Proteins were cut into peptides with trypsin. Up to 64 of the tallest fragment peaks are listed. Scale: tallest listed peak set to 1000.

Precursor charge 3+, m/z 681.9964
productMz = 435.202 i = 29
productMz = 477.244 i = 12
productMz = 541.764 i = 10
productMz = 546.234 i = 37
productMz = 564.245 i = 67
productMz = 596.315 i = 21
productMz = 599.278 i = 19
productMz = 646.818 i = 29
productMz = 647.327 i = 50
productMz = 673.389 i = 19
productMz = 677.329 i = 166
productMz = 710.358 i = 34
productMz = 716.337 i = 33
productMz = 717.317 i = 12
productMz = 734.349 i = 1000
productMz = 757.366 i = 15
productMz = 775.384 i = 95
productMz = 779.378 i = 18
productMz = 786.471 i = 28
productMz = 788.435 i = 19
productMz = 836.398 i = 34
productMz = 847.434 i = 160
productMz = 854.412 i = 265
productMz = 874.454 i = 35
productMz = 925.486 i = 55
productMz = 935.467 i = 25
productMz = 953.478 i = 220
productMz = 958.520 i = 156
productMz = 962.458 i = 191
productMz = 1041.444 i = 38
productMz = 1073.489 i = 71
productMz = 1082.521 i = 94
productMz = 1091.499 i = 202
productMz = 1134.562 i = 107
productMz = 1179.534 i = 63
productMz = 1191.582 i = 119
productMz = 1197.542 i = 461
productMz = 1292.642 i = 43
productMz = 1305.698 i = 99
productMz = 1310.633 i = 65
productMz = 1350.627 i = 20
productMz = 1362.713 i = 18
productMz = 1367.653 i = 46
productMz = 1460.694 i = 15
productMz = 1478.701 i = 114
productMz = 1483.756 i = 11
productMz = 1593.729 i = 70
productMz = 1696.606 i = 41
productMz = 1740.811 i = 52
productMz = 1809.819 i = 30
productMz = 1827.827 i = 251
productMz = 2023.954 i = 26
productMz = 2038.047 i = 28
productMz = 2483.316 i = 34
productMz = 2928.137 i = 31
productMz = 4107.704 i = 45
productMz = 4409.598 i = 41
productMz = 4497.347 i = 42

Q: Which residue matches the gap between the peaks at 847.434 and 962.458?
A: The two peaks differ by 115.024; this matches aspartate (D), residue mass 115.027.

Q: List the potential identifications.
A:
1. RPNLDNSGVEDIGIEMER, confident

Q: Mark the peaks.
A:
435.202	y(3)
564.245	y(4)
677.329	y(5)
734.349	y(6)
847.434	y(7)
962.458	y(8)
1091.499	y(9)
596.315	b(5)
710.358	b(6)
854.412	b(8)
953.478	b(9)
477.244	b(9)^2
1082.521	b(10)
541.764	b(10)^2
1197.542	b(11)
599.278	b(11)^2
1310.633	b(12)
1367.653	b(13)
1740.811	b(16)
546.234	y(4)-H2O
716.337	y(6)-H2O
717.317	y(6)-NH3
1073.489	y(9)-H2O
779.378	b(7)-H2O
836.398	b(8)-H2O
935.467	b(9)-H2O
1179.534	b(11)-H2O
646.818	b(12)-H2O^2
1350.627	b(13)-NH3
925.486	a(9)